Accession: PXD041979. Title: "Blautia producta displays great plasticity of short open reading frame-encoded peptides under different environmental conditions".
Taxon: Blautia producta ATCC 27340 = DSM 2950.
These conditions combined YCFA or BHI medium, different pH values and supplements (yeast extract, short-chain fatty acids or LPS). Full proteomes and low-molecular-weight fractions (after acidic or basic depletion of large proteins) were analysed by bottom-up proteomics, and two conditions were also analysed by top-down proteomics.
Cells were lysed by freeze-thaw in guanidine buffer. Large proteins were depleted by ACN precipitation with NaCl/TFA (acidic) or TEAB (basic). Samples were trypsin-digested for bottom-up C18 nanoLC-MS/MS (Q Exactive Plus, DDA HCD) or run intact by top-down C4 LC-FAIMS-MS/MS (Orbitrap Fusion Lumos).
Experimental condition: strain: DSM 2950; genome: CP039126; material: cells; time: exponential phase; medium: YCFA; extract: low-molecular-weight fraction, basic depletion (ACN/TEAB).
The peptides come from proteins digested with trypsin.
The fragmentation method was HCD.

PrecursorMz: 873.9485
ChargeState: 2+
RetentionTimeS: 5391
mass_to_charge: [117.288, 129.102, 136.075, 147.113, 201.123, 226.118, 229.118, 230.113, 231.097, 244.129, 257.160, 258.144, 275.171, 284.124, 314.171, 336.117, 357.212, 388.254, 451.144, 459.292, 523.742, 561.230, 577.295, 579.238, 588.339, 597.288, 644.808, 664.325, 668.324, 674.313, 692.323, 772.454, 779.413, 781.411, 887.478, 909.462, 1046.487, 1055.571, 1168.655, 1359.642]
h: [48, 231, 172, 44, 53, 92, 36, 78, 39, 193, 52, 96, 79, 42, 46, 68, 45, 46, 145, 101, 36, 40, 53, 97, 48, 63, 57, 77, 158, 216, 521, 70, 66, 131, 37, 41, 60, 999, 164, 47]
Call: DGYDKLPADALEAIQK, probability 99%
Calculated mass: 1745.8836 Da | Mass error: -0.6 ppm | Bonds covered: 12 of 15 | Protein: phosphoenolpyruvate carboxykinase (ATP) (GXM18_05225, A0ABX6J4J0) | Taxon: Blautia producta | Order not fixed by the main ion series: D1-Y3, P7-A8
Marked peaks: {"y1-H2O": 129.102, "imm(Y)": 136.075, "y1": 147.113, "internal DK": 244.129, "y2-H2O": 257.160, "y2-NH3": 258.144, "y2": 275.171, "internal PAD": 284.124, "internal ALE": 314.171, "b3": 336.117, "internal DKL": 357.212, "y3": 388.254, "b4": 451.144, "y4": 459.292, "b10++": 523.742, "b5-H2O": 561.230, "b5": 579.238, "y5": 588.339, "internal PADALE": 597.288, "b12++": 644.808, "a6": 664.325, "b6-H2O": 674.313, "b6": 692.323, "y7": 772.454, "y14-NH3++": 779.413, "y8": 887.478, "b10": 1046.487, "y10": 1055.571, "y11": 1168.655, "b13": 1359.642}